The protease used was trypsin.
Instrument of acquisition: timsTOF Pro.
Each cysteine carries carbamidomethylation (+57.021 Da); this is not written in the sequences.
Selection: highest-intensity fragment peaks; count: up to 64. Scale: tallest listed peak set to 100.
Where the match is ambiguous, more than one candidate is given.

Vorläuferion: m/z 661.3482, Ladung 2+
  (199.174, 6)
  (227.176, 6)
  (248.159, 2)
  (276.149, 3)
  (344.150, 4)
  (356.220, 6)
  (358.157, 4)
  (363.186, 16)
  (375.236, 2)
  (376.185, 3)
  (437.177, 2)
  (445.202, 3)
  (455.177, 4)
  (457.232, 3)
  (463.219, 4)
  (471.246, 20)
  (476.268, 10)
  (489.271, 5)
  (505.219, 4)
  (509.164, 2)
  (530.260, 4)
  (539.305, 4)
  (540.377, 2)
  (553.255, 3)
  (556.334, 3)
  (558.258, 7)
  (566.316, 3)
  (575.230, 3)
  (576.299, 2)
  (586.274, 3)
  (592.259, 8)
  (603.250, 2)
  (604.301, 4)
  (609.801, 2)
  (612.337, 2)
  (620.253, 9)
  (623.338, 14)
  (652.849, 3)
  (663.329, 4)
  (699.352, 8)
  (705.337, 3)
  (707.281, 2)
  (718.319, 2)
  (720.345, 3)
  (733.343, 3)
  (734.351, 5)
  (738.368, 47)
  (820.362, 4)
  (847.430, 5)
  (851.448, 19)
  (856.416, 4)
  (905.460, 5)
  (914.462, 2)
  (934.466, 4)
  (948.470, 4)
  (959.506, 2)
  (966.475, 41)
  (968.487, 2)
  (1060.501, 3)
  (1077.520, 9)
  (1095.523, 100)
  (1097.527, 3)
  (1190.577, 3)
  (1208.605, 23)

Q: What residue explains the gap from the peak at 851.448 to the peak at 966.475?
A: The gap is 115.027, which matches aspartate (D), residue mass 115.027.

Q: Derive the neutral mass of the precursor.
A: Applying (m/z − 1.00728) × 2 yields 1320.682 Da.

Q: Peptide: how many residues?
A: Its length is 11 residues.

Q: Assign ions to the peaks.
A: 363.186 y3 +SKE; 476.268 y4 +L; 623.338 y5 +F; 738.368 y6 +D; 851.448 y7 +I; 966.475 y8 +D; 1095.523 y9 +E; 1208.605 y10 +L; 227.176 b2 +LL; 356.220 b3 +E; 471.246 b4 +D; 699.352 b6 +ID; 959.506 b8 +FL; 720.345 y6-H2O; 948.470 y8-H2O; 1077.520 y9-H2O; 1190.577 y10-H2O; 566.316 b5-H2O; 358.157 int LED; 376.185 int IDF; 463.219 int DFLS; 489.271 int IDFL

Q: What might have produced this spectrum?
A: LLEDIDFLSKE (secure, 99%)

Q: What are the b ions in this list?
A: b2, b3, b4, b6 and b8.